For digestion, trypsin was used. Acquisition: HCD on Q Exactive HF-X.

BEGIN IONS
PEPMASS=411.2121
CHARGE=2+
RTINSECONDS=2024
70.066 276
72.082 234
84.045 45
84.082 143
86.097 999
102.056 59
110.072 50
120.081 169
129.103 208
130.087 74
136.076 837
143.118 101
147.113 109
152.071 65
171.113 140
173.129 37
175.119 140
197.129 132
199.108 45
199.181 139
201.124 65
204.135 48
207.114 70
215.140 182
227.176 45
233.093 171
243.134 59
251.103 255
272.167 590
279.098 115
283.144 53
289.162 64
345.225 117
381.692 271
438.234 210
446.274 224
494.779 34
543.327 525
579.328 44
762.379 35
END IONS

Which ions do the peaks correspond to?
{"175.119": "y1", "345.225": "y3", "446.274": "y4", "543.327": "y5", "272.167": "y5^2", "279.098": "b2", "251.103": "a2", "143.118": "internal GL-28", "171.113": "internal GL", "199.108": "internal PT", "70.066": "P immonium", "86.097": "L/I immonium", "136.076": "Y immonium"}

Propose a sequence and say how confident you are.
YDPTGLR
Assignment confidence: 0.95
Lower-ranked matches: -

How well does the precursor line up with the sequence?
We calculate m/z 411.2112, so the error is +2.1 ppm.

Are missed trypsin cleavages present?
None.

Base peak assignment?
m/z 86.097 corresponds to L/I immonium, i.e. the immonium ion of leucine or isoleucine.

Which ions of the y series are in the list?
y1, y3, y4 and y5.